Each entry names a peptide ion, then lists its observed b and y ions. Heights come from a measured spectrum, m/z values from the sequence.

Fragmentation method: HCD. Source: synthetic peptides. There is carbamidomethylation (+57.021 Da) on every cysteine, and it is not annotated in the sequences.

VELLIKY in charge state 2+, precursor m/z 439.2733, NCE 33
ion 182.081: 14 "y1+"
ion 229.118: 92 "b2+"
ion 268.676: 2 "y4++"
ion 310.176: 100 "y2+"
ion 342.202: 24 "b3+"
ion 423.260: 29 "y3+"
ion 455.286: 6 "b4+"
ion 536.344: 17 "y4+"
ion 649.428: 32 "y5+"
ion 778.471: 16 "y6+"

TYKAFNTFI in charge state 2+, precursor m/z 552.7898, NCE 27
ion 132.102: 42 "y1+"
ion 265.118: 19 "b2+"
ion 279.170: 52 "y2+"
ion 380.218: 3 "y3+"
ion 393.213: 5 "b3+"
ion 413.708: 24 "b7++"
ion 464.250: 33 "b4+"
ion 487.243: 2 "b8++"
ion 494.261: 3 "y4+"
ion 611.319: 13 "b5+"
ion 641.329: 2 "y5+"
ion 712.366: 3 "y6+"
ion 725.362: 25 "b6+"
ion 826.409: 100 "b7+"
ion 840.461: 31 "y7+"
ion 973.478: 22 "b8+"
ion 1003.525: 3 "y8+"

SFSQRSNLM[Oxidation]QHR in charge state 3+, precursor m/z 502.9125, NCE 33
ion 175.119: 9 "y1+"
ion 235.108: 12 "b2+"
ion 294.140: 1 "y4++"
ion 312.178: 3 "y2+"
ion 350.682: 2 "y5++"
ion 440.236: 8 "y3+"
ion 529.270: 4 "y8++"
ion 587.272: 6 "y4+"
ion 593.299: 9 "y9++"
ion 636.815: 100 "y10++"
ion 700.356: 1 "y5+"
ion 710.349: 8 "y11++"
ion 807.374: 5 "b7+"
ion 920.458: 1 "b8+"

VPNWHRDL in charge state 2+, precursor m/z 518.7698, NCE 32
ion 132.102: 1 "y1+"
ion 197.128: 5 "b2+"
ion 311.171: 3 "b3+"
ion 363.688: 2 "y5++"
ion 403.230: 8 "y3+"
ion 420.709: 11 "y6++"
ion 469.236: 100 "y7++"
ion 540.289: 23 "y4+"
ion 726.368: 34 "y5+"
ion 840.411: 44 "y6+"
ion 937.464: 18 "y7+"